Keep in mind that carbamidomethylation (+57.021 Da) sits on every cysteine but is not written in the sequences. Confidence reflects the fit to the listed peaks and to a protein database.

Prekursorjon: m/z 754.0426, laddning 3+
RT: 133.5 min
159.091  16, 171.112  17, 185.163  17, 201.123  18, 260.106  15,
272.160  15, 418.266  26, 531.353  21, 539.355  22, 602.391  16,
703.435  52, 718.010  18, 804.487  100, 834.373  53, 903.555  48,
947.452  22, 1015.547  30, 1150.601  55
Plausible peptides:
1. VCASTLSDIYSCVTTAIGTLK [99%]
Precursor error: -3.0 ppm | Matched intensity: 82% | Bonds covered: 10 of 20 | From protein: Citrate synthase (citZ, Q59939) | Position in protein: 195-215
Marked peaks: {"171.112": "internal IG", "201.123": "y4-NH3^2+", "260.106": "b2", "272.160": "internal IGT", "418.266": "y4", "531.353": "y5", "602.391": "y6", "703.435": "y7", "804.487": "y8", "834.373": "b8", "903.555": "y9", "947.452": "b9", "1150.601": "y11"}

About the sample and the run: Species of origin: Streptococcus mutans serotype C. Recorded for this sample: material: cytoplasmic membrane; medium: Terleckyj defined medium; genotype: sfp deletion. The protease used was trypsin. Data were collected on Q Exactive HF.